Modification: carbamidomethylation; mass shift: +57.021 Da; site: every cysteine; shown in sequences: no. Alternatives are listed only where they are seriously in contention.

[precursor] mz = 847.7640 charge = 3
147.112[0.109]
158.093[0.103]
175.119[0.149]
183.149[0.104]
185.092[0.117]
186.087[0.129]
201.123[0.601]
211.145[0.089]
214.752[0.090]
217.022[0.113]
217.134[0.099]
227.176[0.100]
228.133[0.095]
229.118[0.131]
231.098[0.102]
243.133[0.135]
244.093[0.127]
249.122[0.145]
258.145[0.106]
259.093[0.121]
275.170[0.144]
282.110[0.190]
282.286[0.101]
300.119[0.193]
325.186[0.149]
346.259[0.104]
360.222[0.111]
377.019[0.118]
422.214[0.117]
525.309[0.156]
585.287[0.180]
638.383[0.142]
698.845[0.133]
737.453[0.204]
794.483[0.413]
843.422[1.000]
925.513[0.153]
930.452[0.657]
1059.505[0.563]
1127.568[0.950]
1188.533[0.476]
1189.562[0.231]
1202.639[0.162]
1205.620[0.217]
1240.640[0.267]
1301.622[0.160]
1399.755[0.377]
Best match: TPLNVIVGMSDLLEESPLNEDQK 98%
Mods: none | Calculated monoisotopic mass: 2540.2680 Da | Error: +0.9 ppm | Intensity explained: 73% | Bonds covered: 13 of 22 | Measured neutral mass: 2540.270 Da | Residues the ladder does not order: T1-V5, S10-D11, P17-D21
Fragment annotation:
ion	m/z
y1	147.112
y2	275.170
y7	843.422
y7(2+)	422.214
y8	930.452
y9	1059.505
y10	1188.533
y11	1301.622
b5	525.309
b6	638.383
b7	737.453
b8	794.483
b9	925.513
b11	1127.568
b12	1240.640
y2-NH3	258.145
y12-H2O(2+)	698.845
internal PL-CO	183.149
internal SP	185.092
internal DL-CO	201.123
internal PL	211.145
internal LL	227.176
internal LN	228.133
internal DL	229.118
internal EE-CO	231.098
internal LE	243.133
internal NE	244.093
internal EE	259.093
internal PLN	325.186

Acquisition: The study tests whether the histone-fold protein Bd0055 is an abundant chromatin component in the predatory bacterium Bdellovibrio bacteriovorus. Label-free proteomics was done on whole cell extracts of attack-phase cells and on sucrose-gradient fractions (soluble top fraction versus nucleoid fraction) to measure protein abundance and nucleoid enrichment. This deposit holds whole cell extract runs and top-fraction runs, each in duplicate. Sample details: organism: Bdellovibrio bacteriovorus; material: cells; extract: whole cell extract; method: Q Exactive, HCD, 120 min gradient. Digest: trypsin. Spectra were acquired by HCD fragmentation.